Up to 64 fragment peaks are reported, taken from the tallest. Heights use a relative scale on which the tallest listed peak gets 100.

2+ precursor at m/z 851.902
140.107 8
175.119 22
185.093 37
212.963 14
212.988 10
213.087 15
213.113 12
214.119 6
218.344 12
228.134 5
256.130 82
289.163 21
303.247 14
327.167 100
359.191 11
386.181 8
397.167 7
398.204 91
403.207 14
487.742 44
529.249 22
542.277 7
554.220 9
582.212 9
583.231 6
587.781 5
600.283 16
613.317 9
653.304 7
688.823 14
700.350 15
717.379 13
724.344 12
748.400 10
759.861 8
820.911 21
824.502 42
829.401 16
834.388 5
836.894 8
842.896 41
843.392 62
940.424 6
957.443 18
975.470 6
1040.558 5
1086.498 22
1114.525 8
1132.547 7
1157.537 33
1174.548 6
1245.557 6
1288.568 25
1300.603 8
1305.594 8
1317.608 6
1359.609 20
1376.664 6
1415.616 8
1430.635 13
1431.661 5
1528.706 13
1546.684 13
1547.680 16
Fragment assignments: [(175.12, "y1"), (289.16, "y3"), (403.21, "y4"), (717.38, "y7"), (487.74, "y9^2+"), (1174.55, "y11"), (587.78, "y11^2+"), (1305.59, "y12"), (653.30, "y12^2+"), (688.82, "y13^2+"), (724.34, "y14^2+"), (759.86, "y15^2+"), (185.09, "b2"), (256.13, "b3"), (327.17, "b4"), (398.20, "b5"), (529.25, "b6"), (600.28, "b7"), (1300.60, "b13"), (386.18, "y4-NH3"), (542.28, "y5-NH3"), (613.32, "y6-NH3"), (700.35, "y7-NH3"), (829.40, "y8-NH3"), (957.44, "y9-NH3"), (1086.50, "y10-NH3"), (1157.54, "y11-NH3"), (1288.57, "y12-NH3"), (1359.61, "y13-NH3"), (1430.64, "y14-NH3"), (228.13, "a3"), (842.90, "precursor-H2O^2+"), (843.39, "precursor-NH3^2+"), (214.12, "int AAA")]
Putative IDs:
#1 (ac)-AAAAAMAEQESARNGGR [very high]
Chemical formula: C66H111N25O26S; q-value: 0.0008; Protein: Golgi to ER traffic protein 4 homolog (GET4, Q7L5D6); Location: 2-18; Measured neutral mass: 1701.789 Da; Stretches of unproven order: A1-A2, Q9-E10, S11-R13

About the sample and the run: Organism(s): Homo sapiens. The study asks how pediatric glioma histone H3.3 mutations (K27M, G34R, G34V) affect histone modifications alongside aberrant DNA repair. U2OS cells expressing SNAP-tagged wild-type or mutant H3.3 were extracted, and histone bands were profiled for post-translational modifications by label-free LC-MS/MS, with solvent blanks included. Sample conditions: strain: U2OS; material: cells (histone gel bands from total extract). The proteins had been digested by trypsin. Acquisition: HCD on Q Exactive HF.